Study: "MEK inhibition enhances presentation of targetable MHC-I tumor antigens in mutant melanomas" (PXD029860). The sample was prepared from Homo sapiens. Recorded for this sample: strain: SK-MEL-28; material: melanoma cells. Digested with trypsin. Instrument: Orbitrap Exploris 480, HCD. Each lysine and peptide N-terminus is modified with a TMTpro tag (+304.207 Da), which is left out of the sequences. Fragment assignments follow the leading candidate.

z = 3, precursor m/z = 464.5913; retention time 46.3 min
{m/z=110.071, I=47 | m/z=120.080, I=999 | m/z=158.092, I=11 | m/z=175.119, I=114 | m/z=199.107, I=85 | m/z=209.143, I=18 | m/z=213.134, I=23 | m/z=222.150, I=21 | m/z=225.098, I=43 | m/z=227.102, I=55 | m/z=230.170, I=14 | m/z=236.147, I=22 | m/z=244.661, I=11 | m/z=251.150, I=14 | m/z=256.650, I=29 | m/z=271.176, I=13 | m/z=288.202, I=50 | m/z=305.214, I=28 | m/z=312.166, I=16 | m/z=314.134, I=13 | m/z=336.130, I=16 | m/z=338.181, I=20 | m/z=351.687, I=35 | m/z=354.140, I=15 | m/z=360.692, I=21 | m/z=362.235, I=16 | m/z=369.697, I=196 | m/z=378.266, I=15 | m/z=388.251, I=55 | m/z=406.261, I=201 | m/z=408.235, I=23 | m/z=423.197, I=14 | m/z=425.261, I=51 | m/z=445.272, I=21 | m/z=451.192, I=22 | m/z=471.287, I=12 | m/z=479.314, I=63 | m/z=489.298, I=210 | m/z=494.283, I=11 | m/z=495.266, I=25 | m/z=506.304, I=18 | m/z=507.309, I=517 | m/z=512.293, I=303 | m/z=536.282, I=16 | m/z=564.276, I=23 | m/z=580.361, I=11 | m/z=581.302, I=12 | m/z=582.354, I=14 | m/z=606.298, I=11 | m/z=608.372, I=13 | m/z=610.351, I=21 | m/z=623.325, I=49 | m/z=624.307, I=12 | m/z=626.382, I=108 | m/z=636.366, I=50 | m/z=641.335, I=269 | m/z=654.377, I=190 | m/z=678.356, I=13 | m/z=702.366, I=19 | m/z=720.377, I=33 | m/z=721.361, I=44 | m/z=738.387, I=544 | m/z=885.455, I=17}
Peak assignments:
mz,ion
175.119,y1 +R
288.202,y2 +L
425.261,y3 +H
213.134,y3^2+
512.293,y4 +S
256.650,y4^2+
641.335,y5 +E
738.387,y6 +P
369.697,y6^2+
885.455,y7 +F
406.261,b1 +T
507.309,b2 +T
654.377,b3 +F
158.092,y1-17
271.176,y2-17
408.235,y3-17
494.283,y4-18
495.266,y4-17
623.325,y5-18
624.307,y5-17
312.166,y5-18^2+
720.377,y6-18
721.361,y6-17
360.692,y6-18^2+
489.298,b2-18
636.366,b3-18
378.266,a1
479.314,a2
626.382,a3
199.107,internal PE-28
225.098,internal SH
227.102,internal PE
251.150,internal HL
314.134,internal PES
336.130,internal ESH-18
338.181,internal SHL
354.140,internal ESH
451.192,internal PESH
564.276,internal PESHL
110.071,imm(H)
120.080,imm(F)
305.214,whole tag
Leading candidate: TTFPESHLR (0.99)
Mods: only the fixed ones | Elemental formula: C56[13C]7H99N15[15N]2O18 | Error: -0.6 ppm | Bond coverage: 8 of 8 | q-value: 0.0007 | Organism: Homo sapiens | Measured neutral mass: 1390.752 Da | Residues the ladder does not order: none